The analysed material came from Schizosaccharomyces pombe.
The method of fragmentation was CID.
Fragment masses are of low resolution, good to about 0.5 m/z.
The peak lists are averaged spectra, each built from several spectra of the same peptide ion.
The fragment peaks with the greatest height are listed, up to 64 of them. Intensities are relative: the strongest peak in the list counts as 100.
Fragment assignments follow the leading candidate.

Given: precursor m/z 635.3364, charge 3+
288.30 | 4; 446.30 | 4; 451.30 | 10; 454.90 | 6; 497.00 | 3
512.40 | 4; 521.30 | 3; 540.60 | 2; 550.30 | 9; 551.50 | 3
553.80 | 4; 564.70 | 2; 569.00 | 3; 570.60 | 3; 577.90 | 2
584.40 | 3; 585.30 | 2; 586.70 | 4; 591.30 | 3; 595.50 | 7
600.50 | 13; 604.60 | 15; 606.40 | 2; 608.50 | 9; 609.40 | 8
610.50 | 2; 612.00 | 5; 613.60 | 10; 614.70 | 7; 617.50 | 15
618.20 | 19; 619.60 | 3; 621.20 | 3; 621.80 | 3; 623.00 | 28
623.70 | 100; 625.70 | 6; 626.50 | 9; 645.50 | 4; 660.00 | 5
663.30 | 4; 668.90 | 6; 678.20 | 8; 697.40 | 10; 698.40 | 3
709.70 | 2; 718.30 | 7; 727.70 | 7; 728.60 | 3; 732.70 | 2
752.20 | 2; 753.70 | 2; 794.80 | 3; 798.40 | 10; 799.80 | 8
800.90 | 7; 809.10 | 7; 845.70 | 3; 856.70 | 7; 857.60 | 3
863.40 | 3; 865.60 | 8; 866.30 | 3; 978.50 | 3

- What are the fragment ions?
  288.30: y2
451.30: y3
521.30: y8++
550.30: y4 or b5
553.80: b10++
577.90: y9++
604.60: b11++
663.30: b6
697.40: y5
698.40: y5 isotope
798.40: y6
799.80: b14-H2O++
863.40: b8
865.60: b15++
978.50: b9

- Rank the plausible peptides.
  {"EGIHIISLDQTM[Oxidation]VYLR": "99%"}

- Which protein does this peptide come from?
  Small ribosomal subunit protein uS2m (mrp4, O13970), residues 80 to 95.

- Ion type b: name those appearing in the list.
  b6, b8, b9, b10, b11 and b15.

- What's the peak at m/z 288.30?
  At m/z 288.30 the ion is y2, which denotes the last 2 residues (LR), charge 1+.

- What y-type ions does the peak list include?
  y2, y3, y5, y6, y8 and y9.